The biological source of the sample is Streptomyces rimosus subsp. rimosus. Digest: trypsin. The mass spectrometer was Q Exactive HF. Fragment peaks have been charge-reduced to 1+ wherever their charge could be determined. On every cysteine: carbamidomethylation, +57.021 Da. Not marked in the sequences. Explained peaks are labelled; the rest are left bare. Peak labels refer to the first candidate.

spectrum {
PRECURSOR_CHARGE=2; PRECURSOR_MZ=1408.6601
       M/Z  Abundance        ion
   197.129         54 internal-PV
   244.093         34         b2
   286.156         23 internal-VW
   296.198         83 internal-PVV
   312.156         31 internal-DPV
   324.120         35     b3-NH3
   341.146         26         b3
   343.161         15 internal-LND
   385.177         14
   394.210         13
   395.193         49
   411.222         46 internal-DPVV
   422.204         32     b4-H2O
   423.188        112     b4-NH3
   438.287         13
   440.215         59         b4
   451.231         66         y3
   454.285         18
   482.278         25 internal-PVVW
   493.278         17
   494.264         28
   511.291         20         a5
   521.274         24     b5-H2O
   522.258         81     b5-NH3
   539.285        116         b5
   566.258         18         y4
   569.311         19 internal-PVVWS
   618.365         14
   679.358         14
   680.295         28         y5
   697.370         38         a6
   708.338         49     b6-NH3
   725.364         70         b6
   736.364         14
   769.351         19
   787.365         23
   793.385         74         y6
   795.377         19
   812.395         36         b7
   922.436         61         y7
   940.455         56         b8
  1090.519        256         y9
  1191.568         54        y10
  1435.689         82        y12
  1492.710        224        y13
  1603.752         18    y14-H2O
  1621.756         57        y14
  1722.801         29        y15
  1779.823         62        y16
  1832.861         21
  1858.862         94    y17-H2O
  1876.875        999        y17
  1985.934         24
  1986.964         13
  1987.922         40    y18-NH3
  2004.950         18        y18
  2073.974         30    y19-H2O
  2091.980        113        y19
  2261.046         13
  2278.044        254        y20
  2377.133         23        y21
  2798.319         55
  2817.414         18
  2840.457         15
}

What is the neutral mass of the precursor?
Evaluating 2 × (m/z − 1.00728) gives 2815.306 Da.

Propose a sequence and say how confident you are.
* QDPVVWSQPGTEGPFTPAELNDFER | near certain

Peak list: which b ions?
b2, b3, b4, b5, b6, b7 and b8.

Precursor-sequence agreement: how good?
The computed m/z is 1408.6617; the error is therefore -1.2 ppm.

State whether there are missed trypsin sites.
The peptide contains none.

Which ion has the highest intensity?
The signal at m/z 1876.875 is annotated y17: the last 17 residues (PGTEGPFTPAELNDFER), charge 1+.